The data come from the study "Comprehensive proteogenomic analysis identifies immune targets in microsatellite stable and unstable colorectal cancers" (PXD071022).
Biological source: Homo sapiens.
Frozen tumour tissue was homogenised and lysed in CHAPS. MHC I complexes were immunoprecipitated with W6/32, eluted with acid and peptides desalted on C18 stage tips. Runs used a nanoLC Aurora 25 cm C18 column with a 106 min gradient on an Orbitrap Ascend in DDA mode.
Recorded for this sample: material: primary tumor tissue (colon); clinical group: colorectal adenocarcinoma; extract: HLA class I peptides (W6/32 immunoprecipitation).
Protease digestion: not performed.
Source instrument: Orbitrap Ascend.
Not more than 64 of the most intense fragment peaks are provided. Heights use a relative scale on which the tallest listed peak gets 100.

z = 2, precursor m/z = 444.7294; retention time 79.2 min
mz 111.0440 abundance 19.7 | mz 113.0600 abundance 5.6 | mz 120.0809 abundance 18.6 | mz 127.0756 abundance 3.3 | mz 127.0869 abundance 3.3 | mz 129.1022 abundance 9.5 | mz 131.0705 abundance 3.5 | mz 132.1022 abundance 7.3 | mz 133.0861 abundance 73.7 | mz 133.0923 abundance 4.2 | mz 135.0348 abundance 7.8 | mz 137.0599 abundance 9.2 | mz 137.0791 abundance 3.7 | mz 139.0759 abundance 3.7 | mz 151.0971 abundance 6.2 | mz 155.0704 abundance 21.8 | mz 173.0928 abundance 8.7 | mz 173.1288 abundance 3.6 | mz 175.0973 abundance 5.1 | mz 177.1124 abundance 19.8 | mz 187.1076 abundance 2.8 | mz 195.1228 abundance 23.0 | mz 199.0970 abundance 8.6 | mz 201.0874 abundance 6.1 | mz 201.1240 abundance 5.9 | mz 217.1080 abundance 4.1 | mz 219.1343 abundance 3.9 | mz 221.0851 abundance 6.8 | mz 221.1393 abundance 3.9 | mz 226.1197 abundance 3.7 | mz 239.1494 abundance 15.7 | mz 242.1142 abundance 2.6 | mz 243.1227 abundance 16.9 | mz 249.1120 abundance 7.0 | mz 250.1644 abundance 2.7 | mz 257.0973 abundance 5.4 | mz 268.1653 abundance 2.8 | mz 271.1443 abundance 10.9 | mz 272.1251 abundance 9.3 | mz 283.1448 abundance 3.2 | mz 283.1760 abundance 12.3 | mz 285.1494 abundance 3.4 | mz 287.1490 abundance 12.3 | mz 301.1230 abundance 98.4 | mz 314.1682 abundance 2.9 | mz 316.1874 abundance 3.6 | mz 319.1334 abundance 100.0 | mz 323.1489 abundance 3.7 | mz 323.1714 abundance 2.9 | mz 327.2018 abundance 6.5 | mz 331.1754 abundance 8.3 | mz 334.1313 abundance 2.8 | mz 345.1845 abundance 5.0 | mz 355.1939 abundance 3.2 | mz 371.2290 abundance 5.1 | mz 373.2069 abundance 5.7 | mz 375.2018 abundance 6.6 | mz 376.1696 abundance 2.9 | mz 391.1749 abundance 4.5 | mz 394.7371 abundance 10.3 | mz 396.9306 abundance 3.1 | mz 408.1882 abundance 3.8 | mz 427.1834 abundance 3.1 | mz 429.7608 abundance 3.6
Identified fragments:
* 132.1022 = y1
* 173.0928 = a2
* 201.0874 = b2
* 201.1240 = y2-H2O
* 219.1343 = y2
* 272.1251 = b3
* 316.1874 = y3
* 373.2069 = y4
Assignment: AEAMLGPSL (0.90)
Modifications: none
Formula: C38H65N9O13S
Calculated mass: 887.4423 Da
Intensity explained: 7%
From protein: Macrophage colony-stimulating factor 1 receptor (CSF1R, P07333)
Residues: 679-687
Organism: Homo sapiens
Order not fixed by the main ion series: A1-E2, M4-L5